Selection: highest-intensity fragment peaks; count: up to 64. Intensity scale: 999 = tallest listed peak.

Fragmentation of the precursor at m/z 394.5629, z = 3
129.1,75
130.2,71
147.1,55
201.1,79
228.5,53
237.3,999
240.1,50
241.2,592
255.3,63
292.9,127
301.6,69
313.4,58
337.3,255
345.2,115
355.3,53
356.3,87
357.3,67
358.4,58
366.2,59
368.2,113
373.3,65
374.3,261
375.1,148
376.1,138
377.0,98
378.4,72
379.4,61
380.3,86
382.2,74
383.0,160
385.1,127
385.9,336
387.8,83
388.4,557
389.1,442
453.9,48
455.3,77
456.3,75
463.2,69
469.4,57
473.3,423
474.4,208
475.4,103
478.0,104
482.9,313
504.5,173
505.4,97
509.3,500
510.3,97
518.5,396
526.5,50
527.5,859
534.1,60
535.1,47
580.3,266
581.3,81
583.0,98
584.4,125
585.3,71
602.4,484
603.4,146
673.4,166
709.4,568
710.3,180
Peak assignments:
129.1 y1-H2O+
147.1 y1+
201.1 y2-NH3+
237.3 y4++
240.1 b2+
292.9 y5-H2O++
301.6 y5++
337.3 y6++
355.3 b6++
368.2 a3+
374.3 y3+
455.3 y4-H2O+
473.3 y4+
482.9 b8++
509.3 b4+
510.3 b4+ 13C
518.5 b9++
580.3 b5+
581.3 b5+ 13C
584.4 y5-H2O+
602.4 y5+
603.4 y5+ 13C
673.4 y6+
709.4 b6+
710.3 b6+ 13C
Plausible peptides:
1. [Gln->pyro-Glu]-QQRIAEVRAK (prob. 0.99)
Mods: cyclisation to pyroglutamate on the N-terminus; Monoisotopic mass: 1180.6677 Da; Precursor error: -0.7 ppm; Explained intensity: 51%; Bond coverage: 7 of 9; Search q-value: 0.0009; Neutral mass: 1180.667 Da; Residues whose order the peaks leave open: Q1-Q2, R3-I4

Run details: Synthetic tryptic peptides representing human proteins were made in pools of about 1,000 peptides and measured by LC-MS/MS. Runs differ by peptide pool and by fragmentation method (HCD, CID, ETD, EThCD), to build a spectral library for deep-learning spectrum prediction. The sample: run type: standard; material: synthetic tryptic peptide pool. The measurements used Orbitrap Fusion ETD as the mass spectrometer and CID for fragmentation. Fragment m/z values are accurate only to about 0.5. The sample consists of synthetic peptides.